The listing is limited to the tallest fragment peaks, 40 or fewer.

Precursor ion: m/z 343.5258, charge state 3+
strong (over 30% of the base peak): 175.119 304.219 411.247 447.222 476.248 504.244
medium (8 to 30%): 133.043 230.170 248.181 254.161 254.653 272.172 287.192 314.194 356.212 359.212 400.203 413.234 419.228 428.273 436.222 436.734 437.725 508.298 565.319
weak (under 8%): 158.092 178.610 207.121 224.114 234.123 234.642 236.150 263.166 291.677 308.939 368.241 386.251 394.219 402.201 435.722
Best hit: [TMT6plex]-GC[Carbamidomethyl]GPPRR (prob. 98%)
PTMs: a TMT 6/10/11-plex tag on the N-terminus and carbamidomethylation on C2
Molecular formula: C39[13C]4H74N15[15N]O11S
Calculated monoisotopic mass: 1027.5548 Da
Explained intensity: 69%
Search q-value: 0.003
Protein match: Thyroid receptor-interacting protein 6 (TRIP6, Q15654)
Protein's organism: Homo sapiens
Neutral mass: 1027.556 Da
Order taken from the database: P5-R6
Annotation:
133.04 imm. C(cam)
158.09 y1-NH3
175.12 y1
230.17 cleaved tag
254.16 int(PR)
254.65 y4-NH3++
263.17 y4++
287.19 b1
291.68 y5++
314.19 y2-NH3
411.25 y3-NH3
419.23 a2
428.27 y3
447.22 b2
476.25 a3
504.24 b3
508.30 y4-NH3
565.32 y5-NH3

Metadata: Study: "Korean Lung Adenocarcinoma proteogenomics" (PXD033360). Sample source (organism): Homo sapiens. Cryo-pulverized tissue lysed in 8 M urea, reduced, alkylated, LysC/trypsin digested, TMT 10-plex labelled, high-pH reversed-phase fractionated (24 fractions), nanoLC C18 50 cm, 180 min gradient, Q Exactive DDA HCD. The sample: material: lung tissue; clinical group: never-smoker lung adenocarcinoma without EGFR or ALK alteration; extract: tryptic peptides, high-pH reversed-phase fraction, global proteome; fraction: 10. The protease used was trypsin. Spectra were recorded on Q Exactive using HCD fragmentation.